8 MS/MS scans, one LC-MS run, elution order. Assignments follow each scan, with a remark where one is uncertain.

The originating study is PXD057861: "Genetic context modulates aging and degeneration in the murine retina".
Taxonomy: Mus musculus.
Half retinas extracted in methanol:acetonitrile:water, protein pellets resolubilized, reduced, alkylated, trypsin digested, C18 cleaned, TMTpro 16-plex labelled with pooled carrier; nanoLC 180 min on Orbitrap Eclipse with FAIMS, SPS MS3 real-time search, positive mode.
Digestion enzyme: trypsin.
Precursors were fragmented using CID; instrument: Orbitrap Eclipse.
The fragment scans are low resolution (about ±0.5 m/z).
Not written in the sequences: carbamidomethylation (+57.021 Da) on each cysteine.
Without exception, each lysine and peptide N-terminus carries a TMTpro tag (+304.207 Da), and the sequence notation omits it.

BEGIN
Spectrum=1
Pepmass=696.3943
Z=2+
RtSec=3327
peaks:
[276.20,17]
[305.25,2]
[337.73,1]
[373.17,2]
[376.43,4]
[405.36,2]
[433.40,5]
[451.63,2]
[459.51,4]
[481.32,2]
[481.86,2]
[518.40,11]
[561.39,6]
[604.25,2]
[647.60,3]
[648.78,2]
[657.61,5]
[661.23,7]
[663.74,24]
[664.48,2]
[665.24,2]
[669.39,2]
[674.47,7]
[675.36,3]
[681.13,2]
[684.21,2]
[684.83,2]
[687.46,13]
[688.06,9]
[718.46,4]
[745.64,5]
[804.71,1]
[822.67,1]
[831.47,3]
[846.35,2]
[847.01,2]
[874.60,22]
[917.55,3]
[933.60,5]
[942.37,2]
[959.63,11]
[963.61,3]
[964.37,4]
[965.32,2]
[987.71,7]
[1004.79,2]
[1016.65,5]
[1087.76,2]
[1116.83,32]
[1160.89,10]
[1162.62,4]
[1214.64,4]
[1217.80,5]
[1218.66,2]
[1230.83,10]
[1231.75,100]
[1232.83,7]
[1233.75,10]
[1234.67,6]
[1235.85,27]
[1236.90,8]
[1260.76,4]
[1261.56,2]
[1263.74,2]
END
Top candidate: AVETVEANVR [90%]
Bonds covered: 5 of 9 | Order taken from the database: T4-E6, A7-V9
Explained peaks: 917.55 is y8; 1016.65 is y9 +V; 376.43 is b1 +A; 604.25 is b3 +VE; 933.60 is b6 +TVE; 1217.80 is b9 +ANV; 1218.66 is b9 isotope

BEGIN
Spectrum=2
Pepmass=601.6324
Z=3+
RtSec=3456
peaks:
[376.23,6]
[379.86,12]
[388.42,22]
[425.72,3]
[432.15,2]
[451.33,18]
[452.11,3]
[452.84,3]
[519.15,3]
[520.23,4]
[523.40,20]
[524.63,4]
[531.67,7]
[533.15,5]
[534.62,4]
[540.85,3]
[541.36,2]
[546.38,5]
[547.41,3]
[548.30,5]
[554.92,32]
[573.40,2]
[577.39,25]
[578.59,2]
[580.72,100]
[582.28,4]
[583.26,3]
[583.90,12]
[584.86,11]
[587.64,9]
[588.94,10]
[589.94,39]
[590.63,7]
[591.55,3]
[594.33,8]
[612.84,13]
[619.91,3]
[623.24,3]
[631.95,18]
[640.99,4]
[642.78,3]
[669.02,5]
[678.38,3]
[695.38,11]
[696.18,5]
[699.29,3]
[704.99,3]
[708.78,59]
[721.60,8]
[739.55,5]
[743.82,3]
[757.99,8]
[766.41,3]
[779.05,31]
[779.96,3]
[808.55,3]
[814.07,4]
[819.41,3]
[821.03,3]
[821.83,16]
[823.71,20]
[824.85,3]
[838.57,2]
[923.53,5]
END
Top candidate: SESLSDNATAFSNR [95%]
Bonds covered: 7 of 13 | Order taken from the database: S1-S5, S12-R14
Explained peaks: 376.23 is y3 +SNR; 523.40 is y4 +F; 594.33 is y5 +A; 695.38 is y6 +T; 766.41 is y7 +A; 808.55 is b5; 923.53 is b6 +D; 554.92 is b8++ +NA; 577.39 is y5-NH3; 678.38 is y6-NH3; 631.95 is b10-H2O++; 578.59 is y5-NH3 isotope

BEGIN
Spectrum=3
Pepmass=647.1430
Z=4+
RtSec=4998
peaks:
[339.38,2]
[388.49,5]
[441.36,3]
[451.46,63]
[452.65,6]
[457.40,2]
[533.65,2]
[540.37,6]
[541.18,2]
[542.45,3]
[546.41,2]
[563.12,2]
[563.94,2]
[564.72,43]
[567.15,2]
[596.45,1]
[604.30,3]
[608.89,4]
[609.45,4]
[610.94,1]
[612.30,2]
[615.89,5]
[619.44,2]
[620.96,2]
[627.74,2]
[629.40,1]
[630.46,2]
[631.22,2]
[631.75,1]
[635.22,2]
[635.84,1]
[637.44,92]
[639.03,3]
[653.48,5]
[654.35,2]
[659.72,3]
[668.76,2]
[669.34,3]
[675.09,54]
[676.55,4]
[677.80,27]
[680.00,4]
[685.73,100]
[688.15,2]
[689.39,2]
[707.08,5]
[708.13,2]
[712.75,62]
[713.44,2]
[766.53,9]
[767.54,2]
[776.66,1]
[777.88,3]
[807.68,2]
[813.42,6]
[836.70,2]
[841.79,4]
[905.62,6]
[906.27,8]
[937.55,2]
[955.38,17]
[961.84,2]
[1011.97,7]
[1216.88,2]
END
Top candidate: MITGETKPSAGQVLLK [99%]
Bonds covered: 9 of 15 | Order taken from the database: M1-E5, T6-K7, P8-S9
Explained peaks: 451.46 is y1 +K; 564.72 is y2 +L; 677.80 is y3 +L; 836.70 is b5; 685.73 is b7++ +TK; 777.88 is b9++ +PS; 813.42 is b10++ +A; 841.79 is b11++ +G; 905.62 is b12++ +Q; 955.38 is b13++ +V; 1011.97 is b14++ +L; 659.72 is y3-H2O; 452.65 is y1 isotope

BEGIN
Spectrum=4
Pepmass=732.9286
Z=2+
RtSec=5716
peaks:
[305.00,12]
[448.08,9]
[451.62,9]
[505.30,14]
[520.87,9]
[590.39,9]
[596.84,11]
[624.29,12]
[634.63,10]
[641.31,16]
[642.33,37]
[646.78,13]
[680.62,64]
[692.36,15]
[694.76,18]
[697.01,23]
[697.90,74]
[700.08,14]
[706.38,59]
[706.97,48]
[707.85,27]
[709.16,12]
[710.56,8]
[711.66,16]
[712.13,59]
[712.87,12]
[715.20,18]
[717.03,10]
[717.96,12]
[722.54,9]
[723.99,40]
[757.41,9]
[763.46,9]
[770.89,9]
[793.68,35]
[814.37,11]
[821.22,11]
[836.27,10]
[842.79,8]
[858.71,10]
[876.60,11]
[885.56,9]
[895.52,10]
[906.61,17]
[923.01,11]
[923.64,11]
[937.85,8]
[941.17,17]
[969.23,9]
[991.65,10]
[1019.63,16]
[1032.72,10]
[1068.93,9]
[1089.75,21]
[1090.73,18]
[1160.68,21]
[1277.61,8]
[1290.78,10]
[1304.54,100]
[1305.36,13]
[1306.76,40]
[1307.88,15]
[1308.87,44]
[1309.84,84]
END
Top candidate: AGFNVLLAAER [90%]
Bonds covered: 7 of 10 | Order taken from the database: N4-V5, A8-E10
Explained peaks: 885.56 is y8; 1032.72 is y9 +F; 1089.75 is y10 +G; 793.68 is b5; 906.61 is b6 +L; 1019.63 is b7 +L; 1290.78 is b10 +AAE; 723.99 is prec-H2O++

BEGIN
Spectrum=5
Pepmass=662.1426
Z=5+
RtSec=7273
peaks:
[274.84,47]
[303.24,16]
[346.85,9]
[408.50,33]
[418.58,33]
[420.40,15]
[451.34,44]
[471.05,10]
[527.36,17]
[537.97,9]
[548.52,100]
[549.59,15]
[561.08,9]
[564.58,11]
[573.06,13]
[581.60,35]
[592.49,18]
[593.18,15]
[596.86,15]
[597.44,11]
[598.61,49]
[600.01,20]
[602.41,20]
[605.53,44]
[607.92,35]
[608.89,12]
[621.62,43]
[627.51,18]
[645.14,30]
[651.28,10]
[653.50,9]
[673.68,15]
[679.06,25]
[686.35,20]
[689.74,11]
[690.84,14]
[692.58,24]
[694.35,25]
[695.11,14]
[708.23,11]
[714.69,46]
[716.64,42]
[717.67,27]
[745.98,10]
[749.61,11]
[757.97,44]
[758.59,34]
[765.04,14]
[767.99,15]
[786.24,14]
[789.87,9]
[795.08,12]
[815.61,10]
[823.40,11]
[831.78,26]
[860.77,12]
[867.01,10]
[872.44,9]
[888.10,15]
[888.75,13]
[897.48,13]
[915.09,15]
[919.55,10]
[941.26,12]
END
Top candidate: LPSNVDQSALSCSLSADGM[+15.9949]LTFSGPK [90%]
Bonds covered: 8 of 25 | Order taken from the database: P2-S3, D6-F22
Explained peaks: 451.34 is y1 +K; 548.52 is y2 +P; 274.84 is y2++; 605.53 is y3 +G; 692.58 is y4 +S; 418.58 is b1 +L; 602.41 is b3 +PS; 716.64 is b4 +N; 815.61 is b5 +V; 549.59 is y2 isotope

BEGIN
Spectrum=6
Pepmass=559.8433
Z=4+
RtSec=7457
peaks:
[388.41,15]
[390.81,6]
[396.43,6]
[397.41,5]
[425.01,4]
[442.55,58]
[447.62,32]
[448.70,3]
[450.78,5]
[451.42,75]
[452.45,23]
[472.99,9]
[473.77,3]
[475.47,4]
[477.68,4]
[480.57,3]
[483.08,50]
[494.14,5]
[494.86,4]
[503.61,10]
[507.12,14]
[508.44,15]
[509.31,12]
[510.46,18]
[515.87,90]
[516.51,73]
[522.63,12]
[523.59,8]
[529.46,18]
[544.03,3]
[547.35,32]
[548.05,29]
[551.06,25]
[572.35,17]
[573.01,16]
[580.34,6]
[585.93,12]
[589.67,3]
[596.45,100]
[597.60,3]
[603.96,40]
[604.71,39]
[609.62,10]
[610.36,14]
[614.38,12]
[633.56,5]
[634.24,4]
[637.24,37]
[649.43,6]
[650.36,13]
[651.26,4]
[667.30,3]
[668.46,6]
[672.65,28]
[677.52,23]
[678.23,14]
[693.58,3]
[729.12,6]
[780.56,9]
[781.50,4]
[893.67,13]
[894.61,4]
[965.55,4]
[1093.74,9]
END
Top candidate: VNDFLAEIFKK [99%]
Bonds covered: 7 of 10 | Order taken from the database: V1-F4
Explained peaks: 451.42 is y1 +K; 442.55 is y2++ +K; 515.87 is y3++ +F; 572.35 is y4++ +I; 637.24 is y5++ +E; 672.65 is y6++ +A; 729.12 is y7++ +L; 780.56 is b4; 447.62 is b5++ +L; 483.08 is b6++ +A; 1093.74 is b7 +E; 547.35 is b7++; 603.96 is b8++ +I; 677.52 is b9++ +F; 668.46 is b9-H2O++; 893.67 is b10++ or b5; 452.45 is y1 isotope; 781.50 is b4 isotope

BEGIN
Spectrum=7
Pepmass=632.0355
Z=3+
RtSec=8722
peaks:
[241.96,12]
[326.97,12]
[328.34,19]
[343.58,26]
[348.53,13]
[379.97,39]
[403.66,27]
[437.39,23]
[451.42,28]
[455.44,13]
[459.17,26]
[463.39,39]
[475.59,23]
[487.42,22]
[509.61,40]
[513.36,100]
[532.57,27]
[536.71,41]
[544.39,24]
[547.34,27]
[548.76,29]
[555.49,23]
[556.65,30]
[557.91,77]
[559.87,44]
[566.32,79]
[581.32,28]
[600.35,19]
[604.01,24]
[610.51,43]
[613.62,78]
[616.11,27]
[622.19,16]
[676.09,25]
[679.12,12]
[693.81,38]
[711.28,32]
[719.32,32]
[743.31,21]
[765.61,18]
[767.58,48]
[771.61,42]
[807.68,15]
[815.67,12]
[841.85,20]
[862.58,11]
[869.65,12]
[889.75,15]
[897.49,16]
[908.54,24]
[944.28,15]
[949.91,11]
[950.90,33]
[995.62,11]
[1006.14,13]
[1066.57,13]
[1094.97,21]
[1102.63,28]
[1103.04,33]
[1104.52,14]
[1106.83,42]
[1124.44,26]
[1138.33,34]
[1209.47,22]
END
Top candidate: no confident match

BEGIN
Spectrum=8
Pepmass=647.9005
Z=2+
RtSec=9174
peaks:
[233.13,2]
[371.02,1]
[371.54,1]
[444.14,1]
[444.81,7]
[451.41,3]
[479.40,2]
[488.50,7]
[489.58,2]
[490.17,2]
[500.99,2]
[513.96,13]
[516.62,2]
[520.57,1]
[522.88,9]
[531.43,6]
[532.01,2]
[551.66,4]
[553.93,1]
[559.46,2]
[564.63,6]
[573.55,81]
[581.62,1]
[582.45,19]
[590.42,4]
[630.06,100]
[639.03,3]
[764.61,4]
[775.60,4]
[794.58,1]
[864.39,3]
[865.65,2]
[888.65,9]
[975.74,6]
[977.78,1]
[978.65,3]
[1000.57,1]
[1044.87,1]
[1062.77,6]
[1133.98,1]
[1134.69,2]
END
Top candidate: no peptide assigned